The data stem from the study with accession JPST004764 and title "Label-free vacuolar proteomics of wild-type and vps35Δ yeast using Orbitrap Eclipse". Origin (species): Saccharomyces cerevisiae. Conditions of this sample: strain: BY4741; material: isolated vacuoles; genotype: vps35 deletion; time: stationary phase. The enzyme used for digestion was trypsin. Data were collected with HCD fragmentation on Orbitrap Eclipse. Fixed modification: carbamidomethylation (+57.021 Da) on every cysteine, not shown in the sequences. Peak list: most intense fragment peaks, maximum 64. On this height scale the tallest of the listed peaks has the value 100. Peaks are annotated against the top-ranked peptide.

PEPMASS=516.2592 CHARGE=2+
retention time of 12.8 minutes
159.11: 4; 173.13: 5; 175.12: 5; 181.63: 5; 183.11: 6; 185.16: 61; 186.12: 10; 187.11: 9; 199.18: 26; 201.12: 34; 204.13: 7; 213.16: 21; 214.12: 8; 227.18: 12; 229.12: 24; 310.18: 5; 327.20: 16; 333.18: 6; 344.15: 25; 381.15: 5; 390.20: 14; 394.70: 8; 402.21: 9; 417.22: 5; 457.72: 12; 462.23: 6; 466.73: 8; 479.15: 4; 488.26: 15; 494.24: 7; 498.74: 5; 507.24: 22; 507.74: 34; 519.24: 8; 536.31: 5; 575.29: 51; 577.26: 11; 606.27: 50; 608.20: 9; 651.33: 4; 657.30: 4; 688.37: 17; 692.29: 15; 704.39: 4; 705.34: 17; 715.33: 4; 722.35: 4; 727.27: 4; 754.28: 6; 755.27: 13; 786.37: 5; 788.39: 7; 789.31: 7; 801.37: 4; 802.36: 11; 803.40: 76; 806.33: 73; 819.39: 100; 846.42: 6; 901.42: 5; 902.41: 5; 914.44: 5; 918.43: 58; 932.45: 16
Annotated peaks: y1 at 175.12 | y3 at 417.22 | y4 at 488.26 | y5 at 575.29 | y6 at 688.37 | y7 at 803.40 | y7++ at 402.21 | y8 at 918.43 | b2 at 229.12 | b3 at 344.15 | a2 at 201.12
Putative IDs:
- IDDLSANQR	99%
Mods: none; Share of listed intensity explained: 30%; Protein match: Structural maintenance of chromosomes protein 1 (SMC1, P32908); Position in protein: 499-507; Protein's organism: Saccharomyces cerevisiae; Observed mass: 1030.504 Da
Probable co-eluting peptide: LLNDDEASR/2 at m/z 516.75, with b2 at 227.18 | y4 at 462.23 | y5 at 577.26 | y6 at 692.29 | y7 at 806.33